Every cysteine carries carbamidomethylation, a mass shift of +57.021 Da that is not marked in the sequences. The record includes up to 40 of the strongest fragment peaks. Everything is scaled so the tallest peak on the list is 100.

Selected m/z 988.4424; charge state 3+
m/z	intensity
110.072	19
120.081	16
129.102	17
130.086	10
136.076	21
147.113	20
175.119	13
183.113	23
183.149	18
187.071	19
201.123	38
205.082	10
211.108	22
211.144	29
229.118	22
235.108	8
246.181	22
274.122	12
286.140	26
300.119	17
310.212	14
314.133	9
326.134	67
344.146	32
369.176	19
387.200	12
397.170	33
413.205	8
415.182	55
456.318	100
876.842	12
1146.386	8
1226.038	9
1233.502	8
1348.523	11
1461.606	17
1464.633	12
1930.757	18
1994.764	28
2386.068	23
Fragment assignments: 147.113 -> y1 | 246.181 -> y2 | 456.318 -> y4 | 1464.633 -> y11 | 229.118 -> b2 | 344.146 -> b3 | 415.182 -> b4 | 129.102 -> y1-H2O | 130.086 -> y1-NH3 | 2386.068 -> y20-CH4SO | 211.108 -> b2-H2O | 326.134 -> b3-H2O | 397.170 -> b4-H2O | 201.123 -> a2 | 183.149 -> internal PL-CO | 187.071 -> internal DA | 211.144 -> internal PL | 286.140 -> internal VDA | 300.119 -> internal PSD | 310.212 -> internal PLV | 413.205 -> internal PSDL | 110.072 -> immonium H | 120.081 -> immonium F | 136.076 -> immonium Y
Top hit: EVDAVPSDLAM(ox)AFHYYCDEYDPLVK (90%)
Formula: C133H191N29O44S2 | Theoretical neutral mass: 2962.3041 Da | Matched intensity: 75% | Bonds covered: 7 of 24 | Protein: Uncharacterized protein LOC118262345 isoform X1 (LOC118262345, A0A9R0CUA4) | Residues: 336-360

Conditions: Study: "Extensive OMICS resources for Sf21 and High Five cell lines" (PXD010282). Species listed for the study: Spodoptera frugiperda and Trichoplusia ni. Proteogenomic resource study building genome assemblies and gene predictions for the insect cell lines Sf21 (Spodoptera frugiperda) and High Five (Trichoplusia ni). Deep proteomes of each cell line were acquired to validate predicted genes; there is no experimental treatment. The digesting enzyme was trypsin. Fragment peaks have been charge-reduced to 1+ wherever their charge could be determined.